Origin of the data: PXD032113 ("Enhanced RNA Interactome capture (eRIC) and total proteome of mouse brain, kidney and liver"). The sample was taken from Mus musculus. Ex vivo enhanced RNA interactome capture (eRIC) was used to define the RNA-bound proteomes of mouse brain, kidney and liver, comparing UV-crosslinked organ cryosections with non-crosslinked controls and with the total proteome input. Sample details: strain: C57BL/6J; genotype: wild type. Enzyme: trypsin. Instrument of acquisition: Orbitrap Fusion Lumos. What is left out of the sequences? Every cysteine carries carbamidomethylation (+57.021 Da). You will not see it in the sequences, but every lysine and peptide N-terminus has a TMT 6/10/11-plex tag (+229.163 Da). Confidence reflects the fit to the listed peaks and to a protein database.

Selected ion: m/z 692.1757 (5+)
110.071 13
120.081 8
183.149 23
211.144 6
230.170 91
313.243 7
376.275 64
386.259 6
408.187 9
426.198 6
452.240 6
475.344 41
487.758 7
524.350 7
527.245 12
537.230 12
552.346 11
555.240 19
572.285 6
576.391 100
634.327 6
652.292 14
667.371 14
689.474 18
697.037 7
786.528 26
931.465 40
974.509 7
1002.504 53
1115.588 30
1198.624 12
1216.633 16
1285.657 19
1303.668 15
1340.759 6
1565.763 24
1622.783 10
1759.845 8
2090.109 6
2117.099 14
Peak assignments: 576.391 -> y3, 230.170 -> tag ion, 376.275 -> y1, 1002.504 -> b7, 475.344 -> y2, 931.465 -> b6, 1115.588 -> b8, 786.528 -> y5, 1565.763 -> b12, 183.149 -> int. PI-28, 1285.657 -> b10-18, 555.240 -> int. PPGSSE, 689.474 -> y4, 1216.633 -> b9, 1303.668 -> b10, 667.371 -> int. N[Deamidated]GHK, 2117.099 -> b15, 110.071 -> H immonium, 1198.624 -> b9-18, 552.346 -> int. GHK, 1622.783 -> b13, 120.081 -> F immonium, 1759.845 -> b14, 974.509 -> a7, 426.198 -> int. PPGSS, 211.144 -> int. PI, 1340.759 -> y11
Peptide candidates:
- RSEAEEAITSFN[Deamidated]GHKPPGSSEPITVK 0.95
Modifications: deamidation on N12
Formula: C143[13C]12H249N36[15N]3O49
Calculated monoisotopic mass: 3455.8505 Da
Intensity explained: 87%
Bond coverage: 14 of 25
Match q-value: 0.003
Protein: ELAV-like protein 1 (Elavl1, P70372)
Protein positions: 157-182
Protein's organism: Mus musculus
Measured neutral mass: 3455.842 Da